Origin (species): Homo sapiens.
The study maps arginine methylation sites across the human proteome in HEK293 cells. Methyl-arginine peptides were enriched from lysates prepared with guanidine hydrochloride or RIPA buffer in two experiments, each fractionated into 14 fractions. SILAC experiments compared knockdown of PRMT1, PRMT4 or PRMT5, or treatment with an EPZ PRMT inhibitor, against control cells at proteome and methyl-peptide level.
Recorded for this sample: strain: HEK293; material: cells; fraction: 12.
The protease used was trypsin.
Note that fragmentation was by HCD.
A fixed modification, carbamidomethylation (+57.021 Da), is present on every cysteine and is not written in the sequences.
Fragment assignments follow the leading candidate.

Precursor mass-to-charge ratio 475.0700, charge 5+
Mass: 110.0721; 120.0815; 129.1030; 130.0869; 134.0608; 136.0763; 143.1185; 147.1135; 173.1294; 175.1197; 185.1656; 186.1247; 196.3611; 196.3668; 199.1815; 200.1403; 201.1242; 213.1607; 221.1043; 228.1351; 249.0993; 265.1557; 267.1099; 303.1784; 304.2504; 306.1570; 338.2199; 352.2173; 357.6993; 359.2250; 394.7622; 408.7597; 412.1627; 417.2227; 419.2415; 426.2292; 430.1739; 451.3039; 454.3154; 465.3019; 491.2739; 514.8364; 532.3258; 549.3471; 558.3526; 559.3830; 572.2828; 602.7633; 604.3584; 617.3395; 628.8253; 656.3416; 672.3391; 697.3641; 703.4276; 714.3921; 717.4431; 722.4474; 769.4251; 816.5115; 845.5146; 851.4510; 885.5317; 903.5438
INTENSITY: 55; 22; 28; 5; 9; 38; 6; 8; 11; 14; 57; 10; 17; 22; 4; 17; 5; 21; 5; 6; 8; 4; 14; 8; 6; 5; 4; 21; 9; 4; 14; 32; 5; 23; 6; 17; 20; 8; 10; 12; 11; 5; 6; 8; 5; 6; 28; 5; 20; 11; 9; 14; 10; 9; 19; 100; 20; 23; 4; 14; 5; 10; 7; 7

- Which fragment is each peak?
  175.1197: y1
303.1784: y2
417.2227: y3
617.3395: y5
714.3921: y6
357.6993: y6^2
851.4510: y7
426.2292: y7^2
572.2828: y9^2
628.8253: y10^2
672.3391: y11^2
213.1607: b2
703.4276: b7
352.2173: b7^2
816.5115: b8
408.7597: b8^2
465.3019: b9^2
514.8364: b10^2
558.3526: b11^2
697.3641: y6-NH3
549.3471: b6-NH3
185.1656: a2
173.1294: internal SL-CO
186.1247: internal GK
200.1403: internal IN-CO
201.1242: internal SL
228.1351: internal IN
249.0993: internal EH-H2O
267.1099: internal EH
306.1570: internal PAH
412.1627: internal YEH-H2O
419.2415: internal PAHL
430.1739: internal YEH
532.3258: internal PAHLI
110.0721: immonium H
136.0763: immonium Y

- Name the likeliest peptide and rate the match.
  VIGKPAHLIVSLYEHPSINQR (prob. 90%)

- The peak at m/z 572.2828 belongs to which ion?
  m/z 572.2828 is y9^2: the last 9 residues (YEHPSINQR), charge 2+.

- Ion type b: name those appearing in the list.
  b2, b7, b8, b9, b10 and b11.

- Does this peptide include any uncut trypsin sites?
  Zero.